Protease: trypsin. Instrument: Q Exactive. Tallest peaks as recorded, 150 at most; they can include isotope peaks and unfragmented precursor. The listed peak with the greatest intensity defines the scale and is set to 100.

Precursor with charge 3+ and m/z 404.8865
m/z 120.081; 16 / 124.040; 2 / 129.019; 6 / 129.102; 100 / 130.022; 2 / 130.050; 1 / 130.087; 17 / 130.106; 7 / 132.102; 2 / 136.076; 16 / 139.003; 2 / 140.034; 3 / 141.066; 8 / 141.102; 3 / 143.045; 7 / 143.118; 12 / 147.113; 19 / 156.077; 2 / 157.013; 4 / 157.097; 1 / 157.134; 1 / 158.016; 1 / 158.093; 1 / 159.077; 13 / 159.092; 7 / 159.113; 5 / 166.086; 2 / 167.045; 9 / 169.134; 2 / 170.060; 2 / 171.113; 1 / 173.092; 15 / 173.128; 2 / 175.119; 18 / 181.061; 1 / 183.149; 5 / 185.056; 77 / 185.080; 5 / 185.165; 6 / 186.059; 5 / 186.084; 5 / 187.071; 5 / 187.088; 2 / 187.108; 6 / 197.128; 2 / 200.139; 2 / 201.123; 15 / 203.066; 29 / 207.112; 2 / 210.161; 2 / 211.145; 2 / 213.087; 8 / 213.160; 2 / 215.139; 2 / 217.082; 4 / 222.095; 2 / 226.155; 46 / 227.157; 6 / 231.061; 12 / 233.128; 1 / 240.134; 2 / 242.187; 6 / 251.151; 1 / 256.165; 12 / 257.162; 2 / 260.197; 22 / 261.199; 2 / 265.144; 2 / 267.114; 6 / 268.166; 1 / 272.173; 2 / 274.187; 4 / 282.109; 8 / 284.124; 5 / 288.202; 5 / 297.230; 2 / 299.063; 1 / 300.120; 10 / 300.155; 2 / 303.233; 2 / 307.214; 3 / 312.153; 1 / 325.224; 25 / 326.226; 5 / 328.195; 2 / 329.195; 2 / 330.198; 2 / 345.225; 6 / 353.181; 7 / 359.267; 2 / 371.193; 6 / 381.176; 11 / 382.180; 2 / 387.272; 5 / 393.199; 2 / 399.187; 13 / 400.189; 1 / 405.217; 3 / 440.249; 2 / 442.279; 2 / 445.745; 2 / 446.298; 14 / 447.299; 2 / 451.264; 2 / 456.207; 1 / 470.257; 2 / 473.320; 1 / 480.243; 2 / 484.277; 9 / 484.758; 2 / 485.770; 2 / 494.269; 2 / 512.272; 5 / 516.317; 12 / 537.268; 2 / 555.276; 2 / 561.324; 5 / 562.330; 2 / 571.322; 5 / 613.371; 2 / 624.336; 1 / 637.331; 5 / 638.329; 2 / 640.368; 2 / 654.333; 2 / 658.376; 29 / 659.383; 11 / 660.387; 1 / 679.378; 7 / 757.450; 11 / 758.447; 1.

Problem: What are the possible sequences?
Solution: DDPKVPDSVLK (0.99)

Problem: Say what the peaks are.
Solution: 129.102 is y1-18; 130.087 is y1-17; 147.113 is y1; 203.066 is a2; 215.139 is y4-17^2; 231.061 is b2; 242.187 is y2-18; 260.197 is y2; 261.199 is y2 iso1; 300.120 is a3; 312.153 is internal-VPD; 325.224 is internal-PKV; 326.226 is internal-PKV iso1; 359.267 is y3; 399.187 is internal-VPDS; 400.189 is internal-VPDS iso1; 440.249 is internal-DPKV; 446.298 is y4; 447.299 is y4 iso1; 456.207 is b4; 512.272 is internal-PDSVL; 537.268 is b5-18; 555.276 is b5; 561.324 is y5; 562.330 is y5 iso1; 624.336 is internal-PKVPDS; 640.368 is y6-18; 658.376 is y6; 659.383 is y6 iso1; 660.387 is y6 iso2; 757.450 is y7; 758.447 is y7 iso1

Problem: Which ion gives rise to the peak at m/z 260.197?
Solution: What appears at m/z 260.197 is y2, namely the last 2 residues (LK), charge 1+.